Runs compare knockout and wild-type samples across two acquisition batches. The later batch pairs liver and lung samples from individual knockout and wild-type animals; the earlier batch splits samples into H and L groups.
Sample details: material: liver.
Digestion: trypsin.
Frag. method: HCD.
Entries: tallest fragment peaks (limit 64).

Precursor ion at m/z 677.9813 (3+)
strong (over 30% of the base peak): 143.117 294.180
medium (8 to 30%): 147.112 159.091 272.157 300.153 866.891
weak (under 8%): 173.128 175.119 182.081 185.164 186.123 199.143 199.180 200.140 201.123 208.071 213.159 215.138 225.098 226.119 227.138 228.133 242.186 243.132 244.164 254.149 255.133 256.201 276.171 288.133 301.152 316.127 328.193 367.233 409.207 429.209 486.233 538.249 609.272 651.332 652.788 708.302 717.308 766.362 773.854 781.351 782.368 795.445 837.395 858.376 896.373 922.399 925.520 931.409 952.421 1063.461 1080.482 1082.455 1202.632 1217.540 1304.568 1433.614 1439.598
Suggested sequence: [+57.0215]-IEWLESHQDADIEDFK (prob. 0.80)
Measured neutral mass: 2030.922 Da
Peak labels: 143.117 (a1), 147.112 (y1), 159.091 (imm W), 215.138 (internal-LE-CO), 225.098 (internal-SH), 243.132 (internal-LE), 272.157 (a2), 276.171 (y2-H2O), 288.133 (internal-EW-CO), 294.180 (y2), 300.153 (b2), 316.127 (internal-EW), 409.207 (y3), 429.209 (internal-EWL), 486.233 (b3), 538.249 (y4), 609.272 (y10++), 651.332 (y5), 652.788 (y11++), 708.302 (y12-H2O++), 717.308 (y12++), 766.362 (y6), 773.854 (y13++), 837.395 (y7), 858.376 (y14-NH3++), 866.891 (y14++), 922.399 (y15-H2O++), 931.409 (y15++), 952.421 (y8), 1063.461 (y9-NH3), 1080.482 (y9), 1217.540 (y10), 1304.568 (y11), 1433.614 (y12)